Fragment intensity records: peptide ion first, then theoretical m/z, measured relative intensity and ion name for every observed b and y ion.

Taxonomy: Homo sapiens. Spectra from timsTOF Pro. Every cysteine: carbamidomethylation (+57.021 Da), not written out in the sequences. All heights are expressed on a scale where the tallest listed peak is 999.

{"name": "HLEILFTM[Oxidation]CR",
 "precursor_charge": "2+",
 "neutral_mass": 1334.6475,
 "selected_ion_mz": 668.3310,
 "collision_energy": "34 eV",
 "ions": [[251.150, 716, "b2"], [380.193, 369, "b3"], [482.185, 354, "y3"], [493.277, 503, "b4"], [583.233, 432, "y4"], [606.361, 999, "b5"], [730.301, 545, "y5"], [843.385, 418, "y6"], [854.477, 298, "b7"], [956.469, 205, "y7"], [1085.512, 383, "y8"], [1198.596, 262, "y9"]]}

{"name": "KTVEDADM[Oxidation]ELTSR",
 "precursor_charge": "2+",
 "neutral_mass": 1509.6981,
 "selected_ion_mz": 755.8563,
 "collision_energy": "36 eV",
 "ions": [[230.150, 777, "b2"], [329.218, 899, "b3"], [363.199, 511, "y3"], [458.261, 122, "b4"], [476.283, 366, "y4"], [573.288, 733, "b5"], [605.325, 400, "y5"], [644.325, 999, "b6"], [752.361, 477, "y6"], [759.352, 611, "b7"], [867.388, 233, "y7"], [938.425, 278, "y8"], [1053.452, 522, "y9"], [1182.494, 910, "y10"], [1281.563, 599, "y11"]]}

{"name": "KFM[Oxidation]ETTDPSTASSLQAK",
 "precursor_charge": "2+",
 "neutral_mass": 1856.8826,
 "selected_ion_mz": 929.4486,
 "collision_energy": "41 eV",
 "ions": [[346.208, 983, "y3"], [459.293, 403, "y4"], [546.325, 677, "y5"], [653.296, 612, "b5"], [704.394, 999, "y7"], [869.371, 354, "b7"], [989.526, 774, "y10"], [1104.553, 628, "y11"], [1205.601, 354, "y12"], [1512.689, 210, "b14"]]}

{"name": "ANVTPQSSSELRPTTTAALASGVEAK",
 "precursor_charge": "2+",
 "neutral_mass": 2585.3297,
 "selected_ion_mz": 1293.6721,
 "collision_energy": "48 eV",
 "ions": [[386.203, 333, "b4"], [590.314, 874, "y6"], [611.315, 749, "b6"], [774.436, 389, "y8"], [1017.557, 389, "y11"], [1316.706, 999, "y14"]]}

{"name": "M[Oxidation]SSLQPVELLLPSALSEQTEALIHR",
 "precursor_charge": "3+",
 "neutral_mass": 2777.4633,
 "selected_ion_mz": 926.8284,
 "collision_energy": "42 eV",
 "ions": [[235.075, 589, "b2"], [305.195, 32, "y5^2"], [312.178, 339, "y2"], [322.107, 548, "b3"], [420.240, 227, "y7^2"], [425.262, 177, "y3"], [435.191, 537, "b4"], [484.270, 274, "y8^2"], [538.346, 292, "y4"], [548.791, 230, "y9^2"], [563.249, 999, "b5"], [592.307, 312, "y10^2"], [609.383, 174, "y5"], [648.849, 80, "y11^2"], [660.302, 82, "b6"], [684.367, 136, "y12^2"], [727.884, 283, "y13^2"], [738.426, 144, "y6"], [759.371, 144, "b7"], [776.410, 922, "y14^2"], [832.952, 150, "y15^2"], [839.473, 245, "y7"], [888.413, 286, "b8"], [889.494, 333, "y16^2"], [946.036, 136, "y17^2"], [967.532, 177, "y8"], [1001.497, 300, "b9"], [1010.557, 212, "y18^2"], [1060.092, 186, "y19^2"], [1096.575, 312, "y9"], [1108.618, 973, "y20^2"], [1114.581, 242, "b10"], [1172.647, 395, "y21^2"], [1183.607, 168, "y10"], [1227.665, 136, "b11"], [1229.189, 62, "y22^2"], [1272.705, 82, "y23^2"], [1296.691, 130, "y11"], [1367.728, 100, "y12"], [1411.750, 94, "b13"], [1454.760, 71, "y13"], [1551.812, 141, "y14"]]}

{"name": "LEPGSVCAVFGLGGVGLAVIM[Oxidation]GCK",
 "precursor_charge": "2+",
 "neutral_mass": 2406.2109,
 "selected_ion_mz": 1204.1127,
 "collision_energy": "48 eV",
 "ions": [[364.165, 370, "y3"], [484.240, 483, "b5"], [511.200, 404, "y4"], [583.309, 999, "b6"], [624.284, 427, "y5"], [723.353, 225, "y6"], [743.339, 404, "b7"], [794.390, 696, "y7"], [814.376, 270, "b8"], [913.445, 270, "b9"], [964.495, 314, "y9"], [1060.513, 471, "b10"], [1063.564, 146, "y10"], [1120.585, 337, "y11"], [1177.607, 337, "y12"], [1230.619, 281, "b12"], [1287.640, 730, "b13"], [1290.691, 247, "y13"], [1347.712, 247, "y14"]]}

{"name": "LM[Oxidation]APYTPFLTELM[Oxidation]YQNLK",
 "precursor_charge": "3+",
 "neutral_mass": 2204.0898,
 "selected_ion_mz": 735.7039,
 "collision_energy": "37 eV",
 "ions": [[260.197, 527, "y2"], [261.127, 798, "b2"], [332.164, 914, "b3"], [374.240, 550, "y3"], [429.217, 434, "b4"], [463.244, 627, "y7^2"], [502.298, 488, "y4"], [592.280, 418, "b5"], [665.362, 705, "y5"], [693.328, 999, "b6"], [756.892, 418, "y12^2"], [790.380, 410, "b7"], [812.397, 441, "y6"], [925.481, 565, "y7"], [937.449, 163, "b8"], [937.474, 589, "y15^2"], [972.992, 364, "y16^2"], [1050.533, 85, "b9"], [1054.524, 240, "y8"], [1155.571, 201, "y9"], [1268.656, 782, "y10"], [1415.724, 85, "y11"]]}

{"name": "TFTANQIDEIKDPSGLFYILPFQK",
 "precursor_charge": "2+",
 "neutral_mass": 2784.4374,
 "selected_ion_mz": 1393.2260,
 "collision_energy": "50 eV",
 "ions": [[422.240, 670, "y3"], [519.293, 999, "y4"], [535.251, 477, "b5"], [632.377, 704, "y5"], [891.421, 397, "b8"], [1020.463, 795, "b9"], [1409.783, 386, "y12"]]}

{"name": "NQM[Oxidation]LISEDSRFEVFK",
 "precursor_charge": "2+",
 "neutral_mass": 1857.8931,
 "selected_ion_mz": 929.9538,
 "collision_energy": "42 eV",
 "ions": [[294.181, 631, "y2"], [390.144, 452, "b3"], [393.250, 999, "y3"], [503.228, 452, "b4"], [522.292, 315, "y4"], [616.312, 579, "b5"], [832.387, 284, "b7"], [912.494, 116, "y7"], [1027.521, 452, "y8"], [1156.563, 547, "y9"], [1243.595, 421, "y10"], [1356.679, 242, "y11"]]}

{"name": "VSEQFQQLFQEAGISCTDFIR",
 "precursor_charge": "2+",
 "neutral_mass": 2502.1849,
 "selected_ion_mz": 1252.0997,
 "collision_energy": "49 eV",
 "ions": [[288.203, 346, "y2"], [435.271, 573, "y3"], [444.209, 466, "b4"], [550.298, 160, "y4"], [651.346, 586, "y5"], [719.336, 653, "b6"], [811.377, 626, "y6"], [847.394, 573, "b7"], [898.409, 999, "y7"], [960.479, 293, "b8"], [1011.493, 866, "y8"], [1068.514, 719, "y9"], [1107.547, 133, "b9"], [1139.551, 293, "y10"], [1268.594, 213, "y11"], [1364.648, 519, "b11"], [1396.653, 573, "y12"], [1435.685, 639, "b12"], [1543.721, 466, "y13"]]}

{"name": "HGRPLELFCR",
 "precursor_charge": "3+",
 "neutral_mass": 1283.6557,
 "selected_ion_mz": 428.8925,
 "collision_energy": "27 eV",
 "ions": [[224.624, 247, "b4^2"], [281.166, 216, "b5^2"], [335.150, 761, "y2"], [345.688, 395, "b6^2"], [351.189, 225, "b3"], [402.230, 228, "b7^2"], [467.744, 200, "y7^2"], [475.764, 160, "b8^2"], [482.218, 401, "y3"], [561.326, 130, "b5"], [574.306, 999, "y9^2"], [595.302, 469, "y4"], [690.368, 225, "b6"], [724.345, 213, "y5"], [803.452, 339, "b7"], [837.429, 170, "y6"], [934.482, 96, "y7"], [950.521, 71, "b8"]]}

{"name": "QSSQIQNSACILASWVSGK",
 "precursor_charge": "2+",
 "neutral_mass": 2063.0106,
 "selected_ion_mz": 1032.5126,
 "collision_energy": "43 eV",
 "ions": [[291.166, 914, "y3"], [303.130, 682, "b3"], [390.235, 536, "y4"], [431.188, 926, "b4"], [544.273, 670, "b5"], [576.314, 390, "y5"], [663.346, 475, "y6"], [734.383, 390, "y7"], [786.374, 999, "b7"], [847.467, 402, "y8"]]}

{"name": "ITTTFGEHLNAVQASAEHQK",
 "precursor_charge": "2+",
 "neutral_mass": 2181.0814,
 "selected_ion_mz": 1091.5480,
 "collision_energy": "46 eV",
 "ions": [[275.171, 649, "y2"], [412.230, 999, "y3"], [417.234, 830, "b4"], [541.273, 765, "y4"], [564.303, 843, "b5"], [612.310, 636, "y5"], [621.324, 636, "b6"], [699.342, 830, "y6"], [750.367, 779, "b7"], [770.379, 623, "y7"], [887.426, 480, "b8"], [898.438, 636, "y8"], [997.506, 661, "y9"], [1000.510, 169, "b9"], [1068.543, 584, "y10"], [1114.553, 272, "b10"], [1182.586, 623, "y11"], [1284.658, 610, "b12"], [1295.670, 649, "y12"], [1412.717, 558, "b13"], [1618.793, 389, "y15"]]}